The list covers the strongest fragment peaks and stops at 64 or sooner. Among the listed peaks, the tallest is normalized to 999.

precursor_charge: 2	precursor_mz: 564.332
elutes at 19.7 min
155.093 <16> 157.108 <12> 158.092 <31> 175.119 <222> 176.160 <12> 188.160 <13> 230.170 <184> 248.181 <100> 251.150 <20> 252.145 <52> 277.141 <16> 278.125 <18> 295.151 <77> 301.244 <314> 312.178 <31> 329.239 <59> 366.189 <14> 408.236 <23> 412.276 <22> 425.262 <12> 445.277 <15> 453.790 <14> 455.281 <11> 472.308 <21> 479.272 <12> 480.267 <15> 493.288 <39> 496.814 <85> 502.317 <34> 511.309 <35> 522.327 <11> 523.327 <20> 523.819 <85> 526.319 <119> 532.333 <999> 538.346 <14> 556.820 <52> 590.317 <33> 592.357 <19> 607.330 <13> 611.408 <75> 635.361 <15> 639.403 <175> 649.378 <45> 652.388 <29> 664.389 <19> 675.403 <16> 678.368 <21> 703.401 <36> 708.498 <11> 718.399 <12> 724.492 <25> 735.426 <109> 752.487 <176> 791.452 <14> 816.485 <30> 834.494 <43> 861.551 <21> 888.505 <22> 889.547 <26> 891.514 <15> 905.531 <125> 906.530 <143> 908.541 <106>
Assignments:
- 175.119: y1 +R
- 312.178: y2 +H
- 425.262: y3 +L
- 538.346: y4 +I
- 652.388: y5 +N
- 329.239: b1 +(+229.16)-V
- 590.317: b3 +M(+15.99)N
- 703.401: b4 +I
- 816.485: b5 +L
- 157.108: y1-18
- 158.092: y1-17
- 295.151: y2-17
- 408.236: y3-17
- 635.361: y5-17
- 735.426: y6-64
- 412.276: b2-64
- 526.319: b3-64
- 639.403: b4-64
- 752.487: b5-64
- 889.547: b6-64
- 301.244: a1
- 675.403: a4
- 532.333: precursor-64^2
- 230.170: cleaved tag
What it could be:
  (+229.16)-VM(+15.99)NILHR: 99%
Chemical formula: C46[13C]4H87N14[15N]O12S; Calculated monoisotopic mass: 1126.6484 Da; Explained intensity: 66%; Bond coverage: 6 of 6; Organism: Rattus norvegicus; Measured neutral mass: 1126.649 Da; Order not shown by the fragments: none

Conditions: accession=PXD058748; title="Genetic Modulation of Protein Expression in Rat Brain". Biological source: Rattus norvegicus. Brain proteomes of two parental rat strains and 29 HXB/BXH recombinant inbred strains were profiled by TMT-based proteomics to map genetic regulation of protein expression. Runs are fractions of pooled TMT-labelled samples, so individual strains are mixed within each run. The sample: material: whole brain. Digest: trypsin. Fragmentation: HCD; instrument: Orbitrap Fusion.